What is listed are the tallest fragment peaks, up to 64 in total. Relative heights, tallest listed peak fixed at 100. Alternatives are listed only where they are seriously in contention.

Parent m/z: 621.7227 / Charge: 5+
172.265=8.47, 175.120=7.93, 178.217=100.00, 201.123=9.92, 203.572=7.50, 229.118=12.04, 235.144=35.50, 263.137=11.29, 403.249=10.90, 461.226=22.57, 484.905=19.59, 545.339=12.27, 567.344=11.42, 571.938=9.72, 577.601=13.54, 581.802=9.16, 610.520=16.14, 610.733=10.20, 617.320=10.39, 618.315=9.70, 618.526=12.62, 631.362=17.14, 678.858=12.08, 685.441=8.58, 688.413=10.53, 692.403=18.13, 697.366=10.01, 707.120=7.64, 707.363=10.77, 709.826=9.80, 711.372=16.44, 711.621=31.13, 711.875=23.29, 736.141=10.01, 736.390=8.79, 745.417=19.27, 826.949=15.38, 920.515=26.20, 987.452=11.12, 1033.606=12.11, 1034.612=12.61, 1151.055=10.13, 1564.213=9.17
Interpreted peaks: 235.144 a2+, 920.515 y7+, 461.226 b11+++, 484.905 b12+++, 745.417 y12++, 692.403 y5+, 631.362 y10++, 826.949 y13++, 577.601 b14+++, 1034.612 y8+ isotope, 545.339 y4+, 1033.606 y8+, 263.137 b2+, 403.249 y6++, 618.315 p-NH3^5, 175.120 y1+
First choice: YVK[+114.0429]NTHATTHNAYDLEVIDIFKIER, 99%
Chemical formula: C139H214N38O43
Theoretical neutral mass: 3103.5727 Da
Precursor error: +1.4 ppm
Intensity explained: 39%
Bonds covered: 12 of 24
Neutral mass: 3103.577 Da
Residues whose order the peaks leave open: Y1-V2, K3-N11, E16-V17, K22-E24

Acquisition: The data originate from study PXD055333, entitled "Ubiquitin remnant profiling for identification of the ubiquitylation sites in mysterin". The material is from Homo sapiens. Sample conditions: strain: HEK293T; material: cells; extract: K-ε-GG ubiquitin remnant peptide enrichment. Digested with trypsin. Measured on Orbitrap Fusion Lumos (HCD).